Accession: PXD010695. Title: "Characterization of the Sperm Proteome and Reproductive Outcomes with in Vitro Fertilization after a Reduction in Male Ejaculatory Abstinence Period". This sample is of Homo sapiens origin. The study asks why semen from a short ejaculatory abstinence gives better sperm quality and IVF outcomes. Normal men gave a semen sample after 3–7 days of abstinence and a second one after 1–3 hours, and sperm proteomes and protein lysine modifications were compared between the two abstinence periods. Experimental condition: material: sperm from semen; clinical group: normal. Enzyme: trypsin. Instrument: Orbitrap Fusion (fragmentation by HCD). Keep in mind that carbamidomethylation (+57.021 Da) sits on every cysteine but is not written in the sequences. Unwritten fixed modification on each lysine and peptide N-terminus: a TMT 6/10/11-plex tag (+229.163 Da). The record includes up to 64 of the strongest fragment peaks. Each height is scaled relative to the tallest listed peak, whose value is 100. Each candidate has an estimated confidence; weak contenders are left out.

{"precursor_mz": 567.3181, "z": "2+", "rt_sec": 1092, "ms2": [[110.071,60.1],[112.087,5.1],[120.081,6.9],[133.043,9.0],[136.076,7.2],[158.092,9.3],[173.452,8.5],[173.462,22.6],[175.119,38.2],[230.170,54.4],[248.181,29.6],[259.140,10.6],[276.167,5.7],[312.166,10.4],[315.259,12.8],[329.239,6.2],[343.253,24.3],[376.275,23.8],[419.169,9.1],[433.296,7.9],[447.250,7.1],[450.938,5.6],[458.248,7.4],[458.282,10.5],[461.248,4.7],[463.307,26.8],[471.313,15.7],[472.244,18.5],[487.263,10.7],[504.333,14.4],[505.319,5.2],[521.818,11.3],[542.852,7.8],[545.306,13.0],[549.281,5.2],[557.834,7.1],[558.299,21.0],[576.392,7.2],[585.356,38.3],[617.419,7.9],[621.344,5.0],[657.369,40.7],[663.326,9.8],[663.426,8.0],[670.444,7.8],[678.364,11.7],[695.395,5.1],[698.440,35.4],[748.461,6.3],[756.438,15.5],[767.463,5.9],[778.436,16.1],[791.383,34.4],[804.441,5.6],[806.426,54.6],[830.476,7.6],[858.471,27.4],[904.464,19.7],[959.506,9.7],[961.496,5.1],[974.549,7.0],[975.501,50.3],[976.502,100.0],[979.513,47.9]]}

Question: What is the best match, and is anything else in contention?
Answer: LQNLCTR, 99%

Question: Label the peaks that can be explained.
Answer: 112.087 imm. R-NH3 | 133.043 imm. C(cam) | 158.092 y1-NH3 | 175.119 y1 | 230.170 intact tag | 259.140 y2-NH3 | 276.167 y2 | 315.259 a1 | 343.253 b1 | 419.169 y3-NH3 | 471.313 b2 | 549.281 y4 | 585.356 b3 | 663.326 y5 | 670.444 a4 | 698.440 b4 | 791.383 y6 | 830.476 a5 | 858.471 b5